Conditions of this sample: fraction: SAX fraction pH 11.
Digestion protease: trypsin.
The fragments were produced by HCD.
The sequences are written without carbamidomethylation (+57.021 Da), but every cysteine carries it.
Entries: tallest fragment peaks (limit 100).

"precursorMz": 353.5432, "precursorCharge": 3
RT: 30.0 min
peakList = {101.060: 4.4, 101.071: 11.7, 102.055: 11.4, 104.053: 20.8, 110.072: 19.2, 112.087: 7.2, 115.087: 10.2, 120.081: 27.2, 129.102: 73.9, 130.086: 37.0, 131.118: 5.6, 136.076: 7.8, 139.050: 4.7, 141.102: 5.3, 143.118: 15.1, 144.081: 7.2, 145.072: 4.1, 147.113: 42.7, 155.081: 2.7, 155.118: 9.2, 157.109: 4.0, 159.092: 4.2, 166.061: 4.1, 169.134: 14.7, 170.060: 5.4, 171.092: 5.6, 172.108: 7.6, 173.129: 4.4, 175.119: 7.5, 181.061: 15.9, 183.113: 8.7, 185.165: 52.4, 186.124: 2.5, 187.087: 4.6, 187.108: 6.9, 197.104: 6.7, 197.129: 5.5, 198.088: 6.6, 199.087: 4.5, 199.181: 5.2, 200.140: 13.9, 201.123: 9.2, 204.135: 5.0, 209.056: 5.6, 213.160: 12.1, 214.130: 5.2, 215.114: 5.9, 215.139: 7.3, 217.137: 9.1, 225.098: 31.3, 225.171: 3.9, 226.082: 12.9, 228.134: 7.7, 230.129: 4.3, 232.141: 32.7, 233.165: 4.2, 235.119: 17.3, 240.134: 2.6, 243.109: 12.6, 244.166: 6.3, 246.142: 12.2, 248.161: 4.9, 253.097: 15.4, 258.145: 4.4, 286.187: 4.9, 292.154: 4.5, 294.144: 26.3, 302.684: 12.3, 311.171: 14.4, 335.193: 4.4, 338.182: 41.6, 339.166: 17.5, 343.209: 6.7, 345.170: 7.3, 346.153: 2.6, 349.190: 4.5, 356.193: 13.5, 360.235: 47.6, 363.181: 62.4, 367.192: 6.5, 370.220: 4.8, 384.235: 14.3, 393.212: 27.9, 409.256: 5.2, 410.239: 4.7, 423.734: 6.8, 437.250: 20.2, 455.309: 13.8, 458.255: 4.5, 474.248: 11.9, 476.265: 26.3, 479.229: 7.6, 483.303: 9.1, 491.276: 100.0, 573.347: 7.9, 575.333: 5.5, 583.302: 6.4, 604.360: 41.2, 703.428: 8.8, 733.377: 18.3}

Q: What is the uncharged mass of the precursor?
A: Using (m/z − 1.00728) × 3, the mass is 1057.608 Da.

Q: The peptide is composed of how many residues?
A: Its length is 9 residues.

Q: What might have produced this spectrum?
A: {"QNLVIMGRK": 0.99}

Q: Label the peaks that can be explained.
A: {"101.071": "a_1", "104.053": "M immonium", "112.087": "R-NH3 immonium", "129.102": "y_1-H2O", "130.086": "y_1-NH3", "147.113": "y_1", "172.108": "y_3-NH3++", "215.114": "a_2", "225.098": "b_2-H2O", "226.082": "b_2-NH3", "243.109": "b_2", "246.142": "y_4++", "286.187": "y_2-NH3", "302.684": "y_5++", "338.182": "b_3-H2O", "339.166": "b_3-NH3", "343.209": "y_3-NH3", "345.170": "internal MGR", "356.193": "b_3", "360.235": "y_3", "437.250": "b_4-H2O", "458.255": "internal IMGR", "474.248": "y_4-NH3", "491.276": "y_4", "604.360": "y_5", "703.428": "y_6"}

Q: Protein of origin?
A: Dihydrofolate reductase (Dhfr, P00375), residues 48 to 56.

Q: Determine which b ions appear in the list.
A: b2 and b3.

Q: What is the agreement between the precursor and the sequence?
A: Calculated m/z: 353.5428; error: +1.1 ppm.